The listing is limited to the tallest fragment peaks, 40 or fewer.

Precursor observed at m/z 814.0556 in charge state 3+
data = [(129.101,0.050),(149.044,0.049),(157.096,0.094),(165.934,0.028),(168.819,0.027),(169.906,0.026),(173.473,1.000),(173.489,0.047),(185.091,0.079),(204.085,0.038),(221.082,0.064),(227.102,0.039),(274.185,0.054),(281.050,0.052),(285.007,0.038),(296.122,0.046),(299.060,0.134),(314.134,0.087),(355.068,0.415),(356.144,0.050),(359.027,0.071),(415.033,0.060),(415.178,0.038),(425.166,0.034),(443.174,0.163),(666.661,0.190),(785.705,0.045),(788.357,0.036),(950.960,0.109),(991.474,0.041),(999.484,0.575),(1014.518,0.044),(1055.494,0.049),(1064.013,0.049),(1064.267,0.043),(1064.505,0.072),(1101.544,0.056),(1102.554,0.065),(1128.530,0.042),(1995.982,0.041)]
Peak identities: y1-H2O (129.101), a2 (157.096), b2 (185.091), b3-H2O (296.122), b3 (314.134), internal-PEE (356.144), a4 (415.178), b4-H2O (425.166), b4 (443.174), y17++ (950.960), y18++ (999.484), y8 (1014.518), y19-NH3++ (1055.494), y19++ (1064.013), y9 (1101.544), y9 isotope (1102.554), y20++ (1128.530)
Assignment: SPEEPPAAESSEKSPEQEQQKK - 0.90
Formula: C101H162N28O42
Explained intensity: 38%
Bonds covered: 6 of 21
Neutral mass: 2439.145 Da
Order taken from the database: S1-P2, P6-K13, P15-K22

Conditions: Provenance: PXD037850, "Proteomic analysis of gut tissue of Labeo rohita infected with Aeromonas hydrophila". Sample species: Labeo rohita. Peptides were generated by digestion with trypsin. Fragment spectra were generated by HCD and measured on Orbitrap Fusion.